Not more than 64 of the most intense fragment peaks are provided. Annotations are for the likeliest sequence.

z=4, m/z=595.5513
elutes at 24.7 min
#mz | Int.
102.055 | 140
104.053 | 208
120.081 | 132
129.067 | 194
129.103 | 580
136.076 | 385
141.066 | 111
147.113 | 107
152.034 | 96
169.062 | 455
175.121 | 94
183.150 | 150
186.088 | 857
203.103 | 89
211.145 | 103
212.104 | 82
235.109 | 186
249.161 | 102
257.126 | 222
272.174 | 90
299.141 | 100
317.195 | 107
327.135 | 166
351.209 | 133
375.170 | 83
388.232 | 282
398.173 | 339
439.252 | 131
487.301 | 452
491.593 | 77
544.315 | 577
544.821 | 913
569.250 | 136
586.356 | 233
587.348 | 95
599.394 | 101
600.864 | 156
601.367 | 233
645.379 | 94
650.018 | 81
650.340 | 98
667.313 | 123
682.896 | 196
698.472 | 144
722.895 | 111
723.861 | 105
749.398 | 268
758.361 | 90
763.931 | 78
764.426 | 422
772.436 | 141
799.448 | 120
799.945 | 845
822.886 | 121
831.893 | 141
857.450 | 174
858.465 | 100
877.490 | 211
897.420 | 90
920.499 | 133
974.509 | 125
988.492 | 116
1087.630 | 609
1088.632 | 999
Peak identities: 175.121 -> y1 +R, 317.195 -> y3 +AA, 388.232 -> y4 +A, 487.301 -> y5 +V, 569.250 -> b10++, 667.313 -> b12++ +PV, 723.861 -> b13++ +L, 831.893 -> b15++ +SE, 897.420 -> b16++ +M, 758.361 -> b14-H2O++, 822.886 -> b15-H2O++, 102.055 -> imm(E), 104.053 -> imm(M)
Suggested sequence: M[+15.9949]VNIAM[+15.9949]HGHNPVLSEMVVAAAR - probable
Formula: C100H167N31O30S3 | Mass error: +4.4 ppm | Intensity explained: 14% | Backbone bonds with an ion: 9 of 21 | Species: Acididesulfobacillus acetoxydans | Neutral mass: 2378.176 Da | Order not shown by the fragments: M1-N10, P11-V12, S14-E15
Probable co-eluting peptide: GQAYYIPIKYSQVPR [z=3] - 186.088 -> b2, 257.126 -> b3, 272.174 -> y2, 749.398 -> y6, 877.490 -> y7, 1087.630 -> y9

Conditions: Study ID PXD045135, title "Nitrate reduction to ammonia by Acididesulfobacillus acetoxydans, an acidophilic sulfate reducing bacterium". Sample organism: Acididesulfobacillus acetoxydans. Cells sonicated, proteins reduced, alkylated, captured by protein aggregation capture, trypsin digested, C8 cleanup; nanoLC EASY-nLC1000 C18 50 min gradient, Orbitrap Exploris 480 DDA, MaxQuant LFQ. The sample: strain: DSM 29876; material: cells; medium: anoxic basal medium with glycerol and yeast extract; time: mid-exponential phase; treatment: sulfate as electron acceptor (20 mM sulfate). Enzymatic digestion was performed using trypsin. Spectra were acquired by HCD fragmentation; the instrument was Orbitrap Exploris 480.